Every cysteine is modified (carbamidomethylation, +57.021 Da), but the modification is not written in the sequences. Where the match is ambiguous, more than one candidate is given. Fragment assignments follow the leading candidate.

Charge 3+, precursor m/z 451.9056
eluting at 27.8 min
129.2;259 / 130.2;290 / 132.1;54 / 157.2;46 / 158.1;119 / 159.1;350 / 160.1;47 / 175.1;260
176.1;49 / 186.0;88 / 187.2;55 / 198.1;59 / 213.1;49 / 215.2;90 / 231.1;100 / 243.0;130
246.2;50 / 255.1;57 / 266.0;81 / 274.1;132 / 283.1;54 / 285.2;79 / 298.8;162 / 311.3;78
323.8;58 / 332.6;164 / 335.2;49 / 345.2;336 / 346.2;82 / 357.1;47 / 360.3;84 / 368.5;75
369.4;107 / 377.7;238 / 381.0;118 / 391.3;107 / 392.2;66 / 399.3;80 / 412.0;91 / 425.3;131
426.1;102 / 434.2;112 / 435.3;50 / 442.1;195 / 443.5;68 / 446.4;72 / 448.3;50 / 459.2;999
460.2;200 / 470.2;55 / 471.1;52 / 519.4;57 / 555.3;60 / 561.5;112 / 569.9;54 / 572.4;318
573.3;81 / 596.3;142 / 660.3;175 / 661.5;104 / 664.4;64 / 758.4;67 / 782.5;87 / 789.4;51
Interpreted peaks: 175.1 y1 | 274.1 y2 | 345.2 y3 | 459.2 y4 | 572.4 y5 | 758.4 y6 | 569.9 y9++ | 596.3 b5 | 298.8 b5++ | 448.3 b7++ | 158.1 y1-NH3 | 555.3 y5-NH3 | 198.1 b2-H2O | 335.2 b3-H2O | 159.1 imm(W) | 460.2 y4 M+1 | 573.3 y5 M+1
Ranked matches:
#1 SKHQDWLNAVR | secure
Intensity explained: 44%; Backbone bonds with an ion: 7 of 10; Protein match: ATP synthase subunit alpha (atpA, A9W2R3); Residues: 474-484; Organism: Methylorubrum extorquens; Measured neutral mass: 1352.695 Da

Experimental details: This sample is of Methylorubrum extorquens PA1 origin. Enzyme: trypsin. The instrument was Orbitrap Fusion, and the fragmentation method was HCD. MS2 resolution: low (0.5 m/z tolerance).